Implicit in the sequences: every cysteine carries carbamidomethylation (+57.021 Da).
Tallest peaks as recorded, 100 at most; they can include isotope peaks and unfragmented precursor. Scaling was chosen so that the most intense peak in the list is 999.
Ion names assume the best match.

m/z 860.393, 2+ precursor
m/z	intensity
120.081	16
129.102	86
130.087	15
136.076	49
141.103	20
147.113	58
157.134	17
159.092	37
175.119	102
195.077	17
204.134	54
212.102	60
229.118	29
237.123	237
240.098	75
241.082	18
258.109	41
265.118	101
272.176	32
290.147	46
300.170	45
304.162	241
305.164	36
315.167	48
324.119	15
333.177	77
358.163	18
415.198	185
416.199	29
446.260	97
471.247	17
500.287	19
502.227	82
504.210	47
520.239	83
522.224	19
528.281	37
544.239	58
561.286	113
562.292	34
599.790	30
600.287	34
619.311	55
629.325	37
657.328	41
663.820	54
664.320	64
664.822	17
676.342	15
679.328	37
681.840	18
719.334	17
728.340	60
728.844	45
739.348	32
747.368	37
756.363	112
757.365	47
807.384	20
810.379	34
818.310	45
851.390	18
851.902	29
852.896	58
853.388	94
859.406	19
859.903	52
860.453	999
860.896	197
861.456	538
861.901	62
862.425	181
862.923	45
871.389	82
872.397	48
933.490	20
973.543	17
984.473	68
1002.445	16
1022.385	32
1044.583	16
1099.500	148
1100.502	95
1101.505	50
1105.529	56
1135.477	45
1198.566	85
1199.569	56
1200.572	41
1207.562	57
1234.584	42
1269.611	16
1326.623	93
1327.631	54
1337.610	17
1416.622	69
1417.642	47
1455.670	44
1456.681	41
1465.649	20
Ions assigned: 136.076 [imm(Y)] | 175.119 [y1] | 229.118 [int. DL] | 237.123 [a2] | 240.098 [int. EGA-H2O] | 258.109 [int. EGA] | 265.118 [b2] | 304.162 [y2] | 305.164 [y2 M+1] | 502.227 [y4-H2O] | 504.210 [b5-H2O] | 520.239 [y4] | 522.224 [b5] | 599.790 [y10++] | 600.287 [y10++ M+1] | 619.311 [y5] | 663.820 [y12++] | 664.320 [y12++ M+1] | 664.822 [y12++ M+2] | 719.334 [y13-H2O++] | 728.340 [y13++] | 728.844 [y13++ M+1] | 756.363 [y6] | 757.365 [y6 M+1] | 851.390 [p-H2O++] | 853.388 [y7-H2O] | 871.389 [y7] | 872.397 [y7 M+1] | 984.473 [y8] | 1099.500 [y9] | 1100.502 [y9 M+1] | 1101.505 [y9 M+2] | 1198.566 [y10] | 1199.569 [y10 M+1] | 1200.572 [y10 M+2] | 1269.611 [y11] | 1326.623 [y12] | 1327.631 [y12 M+1] | 1416.622 [b13] | 1455.670 [y13] | 1456.681 [y13 M+1]
Suggested sequence: TYEGAVDLDHVTDER
Confidence in the match: high, 99%
Modifications: none
Molecular formula: C72H110N20O29
Calculated monoisotopic mass: 1718.7748 Da
Explained intensity: 40%
Protein: Neurobeachin-like protein 2 (NBEAL2, Q6ZNJ1)
Location: 2304-2318
Organism: Homo sapiens
Precursor neutral mass: 1718.771 Da
Order taken from the database: T1-Y2, T12-D13

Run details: Sample species: Homo sapiens. Sample conditions: material: peripheral blood mononuclear cell nuclear extract; treatment: none (nuclear proteome); extract: nuclear extract, FASP digest; method: label-free, SAX fractionation; fraction: SAX pH 3. Which fragmentation method? HCD.